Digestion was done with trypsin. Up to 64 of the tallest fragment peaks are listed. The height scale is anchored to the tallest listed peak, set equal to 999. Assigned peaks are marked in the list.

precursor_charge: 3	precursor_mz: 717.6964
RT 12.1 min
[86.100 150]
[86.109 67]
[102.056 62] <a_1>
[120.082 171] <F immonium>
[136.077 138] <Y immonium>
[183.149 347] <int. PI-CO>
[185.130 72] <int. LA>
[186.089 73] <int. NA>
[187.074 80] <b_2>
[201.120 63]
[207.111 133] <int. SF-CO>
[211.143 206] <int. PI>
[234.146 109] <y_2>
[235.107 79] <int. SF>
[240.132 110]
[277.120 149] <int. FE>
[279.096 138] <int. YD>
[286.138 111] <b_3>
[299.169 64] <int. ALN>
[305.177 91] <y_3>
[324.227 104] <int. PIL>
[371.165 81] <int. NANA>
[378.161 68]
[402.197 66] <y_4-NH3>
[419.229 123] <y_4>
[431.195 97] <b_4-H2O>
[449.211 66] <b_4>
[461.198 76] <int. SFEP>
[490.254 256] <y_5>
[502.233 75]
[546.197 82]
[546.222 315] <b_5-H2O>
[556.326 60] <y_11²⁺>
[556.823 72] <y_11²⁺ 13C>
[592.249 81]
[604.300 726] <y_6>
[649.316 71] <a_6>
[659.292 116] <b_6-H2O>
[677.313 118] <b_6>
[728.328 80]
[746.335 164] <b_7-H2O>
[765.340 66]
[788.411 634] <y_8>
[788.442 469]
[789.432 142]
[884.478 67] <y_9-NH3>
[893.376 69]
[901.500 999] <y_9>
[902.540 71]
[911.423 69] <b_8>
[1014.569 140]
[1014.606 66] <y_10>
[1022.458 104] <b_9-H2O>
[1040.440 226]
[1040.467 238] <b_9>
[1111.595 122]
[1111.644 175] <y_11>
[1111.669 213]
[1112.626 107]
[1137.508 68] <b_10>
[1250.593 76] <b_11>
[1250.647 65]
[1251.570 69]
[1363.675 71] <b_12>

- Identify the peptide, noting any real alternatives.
  1) EGVYDLSFEPILALNANASK | 0.99

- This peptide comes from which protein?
  Aminopeptidase HP_1037 (HP_1037, O25681, Helicobacter pylori), residues 176 to 195.

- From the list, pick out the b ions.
  b2, b3, b4, b6, b8, b9, b10, b11 and b12.

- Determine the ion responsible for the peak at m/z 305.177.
  At m/z 305.177: y_3, corresponding to the last 3 residues (ASK), charge 1+.